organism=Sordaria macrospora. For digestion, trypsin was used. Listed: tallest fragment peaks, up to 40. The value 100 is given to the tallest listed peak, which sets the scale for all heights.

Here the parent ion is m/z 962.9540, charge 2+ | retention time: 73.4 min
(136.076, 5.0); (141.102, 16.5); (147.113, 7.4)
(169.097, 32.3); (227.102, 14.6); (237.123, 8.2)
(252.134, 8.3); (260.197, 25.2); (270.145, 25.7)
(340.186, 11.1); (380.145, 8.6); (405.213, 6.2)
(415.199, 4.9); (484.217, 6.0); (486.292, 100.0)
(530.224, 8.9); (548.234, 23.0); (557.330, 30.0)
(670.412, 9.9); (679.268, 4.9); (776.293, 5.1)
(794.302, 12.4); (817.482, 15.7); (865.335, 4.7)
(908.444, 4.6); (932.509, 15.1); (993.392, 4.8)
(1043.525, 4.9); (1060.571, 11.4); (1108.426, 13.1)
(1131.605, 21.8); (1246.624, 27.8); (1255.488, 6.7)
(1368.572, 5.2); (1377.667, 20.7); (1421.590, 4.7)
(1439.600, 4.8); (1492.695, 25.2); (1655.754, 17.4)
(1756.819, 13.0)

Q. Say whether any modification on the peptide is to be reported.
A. None to report.

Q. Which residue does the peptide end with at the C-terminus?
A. K, that is, lysine.

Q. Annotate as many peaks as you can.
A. 147.113 -> y1 +K, 260.197 -> y2 +I, 486.292 -> y4 +PE, 557.330 -> y5 +A, 670.412 -> y6 +L, 817.482 -> y7 +F, 932.509 -> y8 +D, 1060.571 -> y9 +Q, 1131.605 -> y10 +A, 1246.624 -> y11 +D, 1377.667 -> y12 +M, 1492.695 -> y13 +D, 1655.754 -> y14 +Y, 1756.819 -> y15 +T, 169.097 -> b2 +PA, 270.145 -> b3 +T, 548.234 -> b5 +YD, 679.268 -> b6 +M, 794.302 -> b7 +D, 865.335 -> b8 +A, 993.392 -> b9 +Q, 1108.426 -> b10 +D, 1255.488 -> b11 +F, 1368.572 -> b12 +L, 1439.600 -> b13 +A, 252.134 -> b3-H2O, 415.199 -> b4-H2O, 530.224 -> b5-H2O, 776.293 -> b7-H2O, 1421.590 -> b13-H2O, 141.102 -> a2, 227.102 -> int PE, 340.186 -> int PEI, 380.145 -> int TYD, 136.076 -> imm(Y)

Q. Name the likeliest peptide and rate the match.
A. PATYDMDAQDFLAPEIK (confidence 99%)

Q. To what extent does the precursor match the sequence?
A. Calculated m/z 962.9535 implies an error of +0.5 ppm.

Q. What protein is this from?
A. Phosphoglucomutase (SMACR_04221, A0A8S8ZTC5), residues 517 to 533.

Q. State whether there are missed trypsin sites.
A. No, none.

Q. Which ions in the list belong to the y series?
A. y1, y2, y4, y5, y6, y7, y8, y9, y10, y11, y12, y13, y14 and y15.